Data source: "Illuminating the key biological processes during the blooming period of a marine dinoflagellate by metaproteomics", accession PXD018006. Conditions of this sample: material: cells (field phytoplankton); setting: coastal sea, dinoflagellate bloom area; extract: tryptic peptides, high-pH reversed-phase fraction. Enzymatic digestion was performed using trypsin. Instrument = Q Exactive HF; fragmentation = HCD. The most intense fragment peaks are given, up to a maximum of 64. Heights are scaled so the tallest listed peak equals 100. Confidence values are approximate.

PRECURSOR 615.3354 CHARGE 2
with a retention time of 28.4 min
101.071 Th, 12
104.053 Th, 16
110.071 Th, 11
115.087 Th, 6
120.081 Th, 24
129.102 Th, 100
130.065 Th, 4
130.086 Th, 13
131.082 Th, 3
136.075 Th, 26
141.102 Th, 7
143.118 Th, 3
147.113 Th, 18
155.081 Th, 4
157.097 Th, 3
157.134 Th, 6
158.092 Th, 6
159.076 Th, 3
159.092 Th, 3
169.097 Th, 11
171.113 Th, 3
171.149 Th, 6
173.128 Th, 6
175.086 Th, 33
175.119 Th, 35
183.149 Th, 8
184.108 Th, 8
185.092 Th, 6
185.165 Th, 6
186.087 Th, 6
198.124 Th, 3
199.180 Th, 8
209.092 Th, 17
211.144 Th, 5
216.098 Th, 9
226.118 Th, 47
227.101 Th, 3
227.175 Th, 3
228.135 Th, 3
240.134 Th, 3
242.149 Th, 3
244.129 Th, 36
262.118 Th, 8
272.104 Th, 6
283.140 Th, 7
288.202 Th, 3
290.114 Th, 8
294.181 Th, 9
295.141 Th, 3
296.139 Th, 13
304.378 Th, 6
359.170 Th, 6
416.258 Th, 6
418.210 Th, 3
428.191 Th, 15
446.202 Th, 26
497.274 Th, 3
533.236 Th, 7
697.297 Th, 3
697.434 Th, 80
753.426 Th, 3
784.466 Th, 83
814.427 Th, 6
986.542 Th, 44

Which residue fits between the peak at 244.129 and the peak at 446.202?
They sit 202.073 apart, and that matches tryptophan (W) with oxidation (residue mass 202.074).

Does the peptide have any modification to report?
Yes. What should be reported: oxidation on W3.

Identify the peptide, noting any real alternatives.
  DKW[Oxidation]SPALQIR	90%

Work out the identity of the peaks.
mz,ion
175.119,y1
288.202,y2
416.258,y3
697.434,y6
784.466,y7
986.542,y8
244.129,b2
446.202,b3
533.236,b4
158.092,y1-NH3
226.118,b2-H2O
227.101,b2-NH3
428.191,b3-H2O
418.210,a3
141.102,internal PA-CO
157.097,internal SP-CO
169.097,internal PA
185.092,internal SP
242.149,internal LQ
262.118,internal W[Oxidation]S-CO
272.104,internal W[Oxidation]S-H2O
290.114,internal W[Oxidation]S
101.071,imm. Q
159.092,imm. W

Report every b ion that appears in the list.
b2, b3 and b4.

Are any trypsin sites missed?
Yes, 1: after K2.

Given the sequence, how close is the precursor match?
The calculated m/z equals 615.3355; accordingly, the error equals -0.1 ppm.